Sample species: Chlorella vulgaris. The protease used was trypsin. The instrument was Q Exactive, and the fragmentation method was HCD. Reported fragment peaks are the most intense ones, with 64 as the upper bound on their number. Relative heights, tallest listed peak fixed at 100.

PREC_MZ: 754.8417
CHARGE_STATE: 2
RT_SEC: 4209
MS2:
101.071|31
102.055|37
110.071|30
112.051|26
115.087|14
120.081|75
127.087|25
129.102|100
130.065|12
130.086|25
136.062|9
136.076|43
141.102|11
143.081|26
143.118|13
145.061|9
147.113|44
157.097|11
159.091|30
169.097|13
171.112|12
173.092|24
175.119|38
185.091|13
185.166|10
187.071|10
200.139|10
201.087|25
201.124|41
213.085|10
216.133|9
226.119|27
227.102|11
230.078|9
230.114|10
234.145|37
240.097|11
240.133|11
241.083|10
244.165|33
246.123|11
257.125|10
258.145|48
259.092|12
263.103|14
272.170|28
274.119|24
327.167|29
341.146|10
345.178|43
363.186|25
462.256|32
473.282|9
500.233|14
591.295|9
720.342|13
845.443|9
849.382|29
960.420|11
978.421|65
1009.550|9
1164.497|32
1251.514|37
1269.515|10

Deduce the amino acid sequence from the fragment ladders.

Taking the precursor at m/z 754.8417 with its charge of 2+, we get a neutral mass of 1507.669 Da.

y series, C-terminal end first, starting from the mass of water plus a proton (19.018):
y1 147.113: +128.095 = K
y2 234.145: +87.032 = S
y3 363.186: +129.041 = E
y4 462.256: +99.070 = V
y5 591.295: +129.039 = E
y6 720.342: +129.047 = E
y7 849.382: +129.040 = E
y8 978.421: +129.039 = E
y9 1164.497: +186.076 = W
y10 1251.514: +87.017 = S
From the final y ion to the whole peptide (MH+): 257.16 = perhaps R + T (order unknown)

b series, N-terminal residue first, counted from a proton (1.007):
b2 145.061: +144.054 = perhaps G + S (order unknown)
b3 258.145: +113.084 = L/I
b4 345.178: +87.033 = S

Result: <gap 144.054>LSWEEEEVESK, incomplete where a mass is shown. L is written for L/I.

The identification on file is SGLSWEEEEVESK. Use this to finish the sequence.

144.054: SG, 144.053 by calculation
The peptide's calculated mass is 1507.668 Da.

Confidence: 0.99
Annotation: immonium E = 102.06, y1-H2O = 129.10, y1-NH3 = 130.09, b2 = 145.06, y1 = 147.11, immonium W = 159.09, y2-H2O = 216.13, y2 = 234.15, b3-H2O = 240.13, b3 = 258.15, b4-H2O = 327.17, b4 = 345.18, y3 = 363.19, y4 = 462.26, y5 = 591.30, y6 = 720.34, y7 = 849.38, y8-H2O = 960.42, y8 = 978.42, y9 = 1164.50, y10 = 1251.51